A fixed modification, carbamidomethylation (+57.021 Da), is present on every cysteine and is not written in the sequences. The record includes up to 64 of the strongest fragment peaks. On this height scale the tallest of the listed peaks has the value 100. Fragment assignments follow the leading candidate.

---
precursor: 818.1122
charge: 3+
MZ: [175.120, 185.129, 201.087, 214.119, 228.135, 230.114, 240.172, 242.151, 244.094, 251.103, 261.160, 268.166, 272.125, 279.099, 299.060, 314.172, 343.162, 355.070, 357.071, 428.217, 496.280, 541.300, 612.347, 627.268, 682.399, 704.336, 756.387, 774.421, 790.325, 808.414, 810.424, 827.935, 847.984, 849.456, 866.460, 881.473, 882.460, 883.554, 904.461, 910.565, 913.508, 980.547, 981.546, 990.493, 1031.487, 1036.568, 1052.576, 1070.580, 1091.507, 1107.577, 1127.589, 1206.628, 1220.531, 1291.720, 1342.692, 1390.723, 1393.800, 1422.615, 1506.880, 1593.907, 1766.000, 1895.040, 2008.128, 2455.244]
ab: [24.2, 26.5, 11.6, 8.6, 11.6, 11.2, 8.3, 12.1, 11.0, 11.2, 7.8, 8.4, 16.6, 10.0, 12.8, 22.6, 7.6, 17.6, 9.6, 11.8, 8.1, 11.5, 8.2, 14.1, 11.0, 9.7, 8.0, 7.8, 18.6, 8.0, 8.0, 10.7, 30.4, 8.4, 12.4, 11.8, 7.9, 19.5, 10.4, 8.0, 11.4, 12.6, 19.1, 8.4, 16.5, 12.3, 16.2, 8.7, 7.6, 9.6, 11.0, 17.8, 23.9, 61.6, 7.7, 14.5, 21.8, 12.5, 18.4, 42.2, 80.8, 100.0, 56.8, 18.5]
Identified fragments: 175.120 = y1 +R; 883.554 = y8; 612.347 = y11 2+ +QPD; 1393.800 = y13 +AV; 1506.880 = y14 +L; 1593.907 = y15 +S; 847.984 = y16 2+ +T; 1766.000 = y17 +A; 1895.040 = y18 +E; 2008.128 = y19 +L; 185.129 = b2 +LA; 314.172 = b3 +E; 981.546 = y9-NH3; 201.087 = AE internal; 228.135 = VQ internal
Possible identities:
1. LAEMLEATSLAVQPDLRPALSAR - 0.99
Modifications: none | Elemental formula: C106H182N30O34S | Organism: Enterobacter cloacae | Observed mass: 2451.315 Da | Order not fixed by the main ion series: L1-A2, A11-V12, Q13-D15, L16-A22

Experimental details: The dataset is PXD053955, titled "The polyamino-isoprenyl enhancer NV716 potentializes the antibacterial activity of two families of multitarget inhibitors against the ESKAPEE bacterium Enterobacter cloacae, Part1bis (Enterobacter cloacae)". The sample analysed here came from Enterobacter cloacae. Sample details: strain: ATCC 23355; material: cell lysate; extract: streptavidin enrichment of click-labelled proteins. Peptides were produced with trypsin as the protease. Instrument used: Q Exactive Plus. Where isotope peaks gave a fragment's charge, it was converted to its singly charged m/z.